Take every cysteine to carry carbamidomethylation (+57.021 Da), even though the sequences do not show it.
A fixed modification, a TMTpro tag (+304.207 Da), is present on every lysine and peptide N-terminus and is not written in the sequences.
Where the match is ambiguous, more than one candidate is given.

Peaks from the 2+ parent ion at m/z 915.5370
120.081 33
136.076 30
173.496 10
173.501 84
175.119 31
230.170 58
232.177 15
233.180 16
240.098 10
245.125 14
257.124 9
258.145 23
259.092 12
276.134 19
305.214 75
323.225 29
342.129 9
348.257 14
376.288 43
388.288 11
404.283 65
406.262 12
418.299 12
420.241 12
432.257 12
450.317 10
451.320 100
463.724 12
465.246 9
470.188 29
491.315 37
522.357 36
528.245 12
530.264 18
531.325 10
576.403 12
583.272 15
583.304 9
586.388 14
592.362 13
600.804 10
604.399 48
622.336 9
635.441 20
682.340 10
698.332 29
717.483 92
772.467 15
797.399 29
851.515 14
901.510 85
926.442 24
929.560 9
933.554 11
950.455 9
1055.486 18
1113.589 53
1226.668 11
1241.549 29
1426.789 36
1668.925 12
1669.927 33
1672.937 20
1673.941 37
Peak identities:
175.119 → y1
432.257 → y4
531.325 → y5
772.467 → y7
901.510 → y8
1113.589 → y10
1226.668 → y11
1426.789 → y13
404.283 → b1
491.315 → b2
604.399 → b3
717.483 → b4
929.560 → b6
245.125 → y2-NH3
586.388 → b3-H2O
376.288 → a1
576.403 → a3
258.145 → internal-GIS
342.129 → internal-PDE
470.188 → internal-PDEQ
583.272 → internal-PDEQI
682.340 → internal-PDEQIV
305.214 → cleaved tag
Sequence: VSLLPDEQIVGISR
Probability correct: 99%
PTMs: only the fixed ones; Formula: C75[13C]7H141N19[15N]2O25; Precursor mass error: +0.6 ppm; Bonds covered: 9 of 13; Protein's organism: Rattus norvegicus; Precursor neutral mass: 1829.059 Da; Stretches of unproven order: P5-D6, Q8-I9, G11-S13

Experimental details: Sample source (organism): Rattus norvegicus. Sample conditions: material: whole brain. The protein sample was treated with trypsin for digestion. Acquired on Orbitrap Fusion with HCD.